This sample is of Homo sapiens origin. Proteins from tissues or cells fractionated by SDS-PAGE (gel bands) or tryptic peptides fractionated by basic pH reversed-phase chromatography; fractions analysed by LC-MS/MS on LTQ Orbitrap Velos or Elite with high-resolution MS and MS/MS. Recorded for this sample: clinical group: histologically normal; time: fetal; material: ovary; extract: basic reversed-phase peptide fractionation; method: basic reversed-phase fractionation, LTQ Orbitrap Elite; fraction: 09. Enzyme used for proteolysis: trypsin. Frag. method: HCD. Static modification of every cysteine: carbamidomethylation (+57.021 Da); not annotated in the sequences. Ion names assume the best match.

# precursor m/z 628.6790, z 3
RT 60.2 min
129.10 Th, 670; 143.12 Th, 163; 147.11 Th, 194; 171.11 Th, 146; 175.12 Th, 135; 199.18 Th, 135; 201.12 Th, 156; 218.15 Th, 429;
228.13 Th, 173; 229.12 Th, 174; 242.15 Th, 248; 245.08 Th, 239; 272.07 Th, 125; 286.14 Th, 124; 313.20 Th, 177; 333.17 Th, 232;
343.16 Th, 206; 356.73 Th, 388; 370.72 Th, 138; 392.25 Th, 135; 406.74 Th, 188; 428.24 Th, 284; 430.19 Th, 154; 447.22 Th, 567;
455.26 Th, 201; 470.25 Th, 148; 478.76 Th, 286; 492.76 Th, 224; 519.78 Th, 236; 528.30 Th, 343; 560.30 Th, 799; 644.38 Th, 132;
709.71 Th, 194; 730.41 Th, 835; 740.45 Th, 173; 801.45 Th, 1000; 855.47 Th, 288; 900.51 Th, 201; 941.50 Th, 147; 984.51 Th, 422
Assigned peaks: 147.11 = y1 +K, 218.15 = y2 +A, 333.17 = y3 +D, 447.22 = y4 +N, 560.30 = y5 +I, 730.41 = y7 +GI, 801.45 = y8 +A, 900.51 = y9 +V, 313.20 = b2 +[+43.0058]-IR, 740.45 = b6, 370.72 = b6(2+), 855.47 = b7 +D, 428.24 = b7(2+), 984.51 = b8 +E, 492.76 = b8(2+), 201.12 = y2-17, 430.19 = y4-17, 129.10 = a1, 143.12 = internal-GL-28, 171.11 = internal-GL, 228.13 = internal-IN, 229.12 = internal-LD, 242.15 = internal-AGI, 245.08 = internal-DE, 286.14 = internal-GLD, 343.16 = internal-IND
Candidate: [+43.0058]-IRKEGLDEVAGIINDAK (high)
Modified residues: carbamylation on the N-terminus | Calculated mass: 1883.0112 Da | Precursor mass error: +2.1 ppm | Intensity explained: 75% | From protein: Cytoskeleton-associated protein 5 (CKAP5, Q14008)